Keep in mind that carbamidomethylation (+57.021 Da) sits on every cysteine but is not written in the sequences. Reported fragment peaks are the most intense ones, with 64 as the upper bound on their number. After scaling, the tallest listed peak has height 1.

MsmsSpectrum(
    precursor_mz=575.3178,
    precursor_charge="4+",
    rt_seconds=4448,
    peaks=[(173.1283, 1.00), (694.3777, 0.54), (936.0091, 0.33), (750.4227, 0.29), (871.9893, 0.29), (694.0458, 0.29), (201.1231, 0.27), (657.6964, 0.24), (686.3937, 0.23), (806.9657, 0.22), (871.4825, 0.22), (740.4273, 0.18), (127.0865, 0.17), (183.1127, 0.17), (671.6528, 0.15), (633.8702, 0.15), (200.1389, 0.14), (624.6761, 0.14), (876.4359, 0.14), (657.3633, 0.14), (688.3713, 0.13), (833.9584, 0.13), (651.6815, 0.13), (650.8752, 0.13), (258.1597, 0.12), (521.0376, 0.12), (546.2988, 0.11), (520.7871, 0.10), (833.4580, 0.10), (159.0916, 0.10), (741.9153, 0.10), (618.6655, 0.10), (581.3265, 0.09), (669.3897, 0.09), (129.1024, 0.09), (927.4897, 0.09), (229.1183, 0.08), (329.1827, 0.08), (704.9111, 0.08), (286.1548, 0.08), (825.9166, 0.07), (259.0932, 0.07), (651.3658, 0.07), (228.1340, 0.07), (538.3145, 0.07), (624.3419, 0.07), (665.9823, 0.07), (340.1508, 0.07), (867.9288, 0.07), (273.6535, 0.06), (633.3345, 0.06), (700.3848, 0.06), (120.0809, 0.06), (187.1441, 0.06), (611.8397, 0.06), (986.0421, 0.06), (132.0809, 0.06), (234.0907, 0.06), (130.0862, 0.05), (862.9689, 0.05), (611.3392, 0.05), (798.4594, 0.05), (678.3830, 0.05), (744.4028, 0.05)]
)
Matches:
  SLQVEELQAALAEERRRATK [90%]
Mods: none; Formula: C96H168N32O33; Theoretical neutral mass: 2297.2452 Da; Precursor mass error: -1.3 ppm; Intensity explained: 54%; Taxon: Trichoplusia ni; Residues the ladder does not order: S1-L2, A10-K20
Ions assigned: y11++ at 650.88, y12++ at 686.39, y13++ at 750.42, y14++ at 806.97, y14+++ at 538.31, y15++ at 871.48, y15+++ at 581.33, y16++ at 936.01, y16+++ at 624.34, y17+++ at 657.36, b2 at 201.12, b3 at 329.18, y1-H2O at 129.10, y1-NH3 at 130.09, y13-NH3++ at 741.92, y14-NH3++ at 798.46, y15-NH3++ at 862.97, b2-H2O at 183.11, b15-NH3++ at 825.92, a2 at 173.13, internal-QV-CO at 200.14, internal-QV at 228.13, internal-VE at 229.12, internal-EE at 259.09, y16+++ isotope at 624.68, y17+++ isotope at 657.70, y15++ isotope at 871.99

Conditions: Material from Trichoplusia ni was analysed. Sample conditions: strain: High Five cells; material: purified recombinant human UBR4/KCMF1/CALM1 complex with copurified insect proteins; extract: HisTrap affinity and size-exclusion purification. Protein cleavage by trypsin. These are HCD spectra acquired on Orbitrap Exploris 480.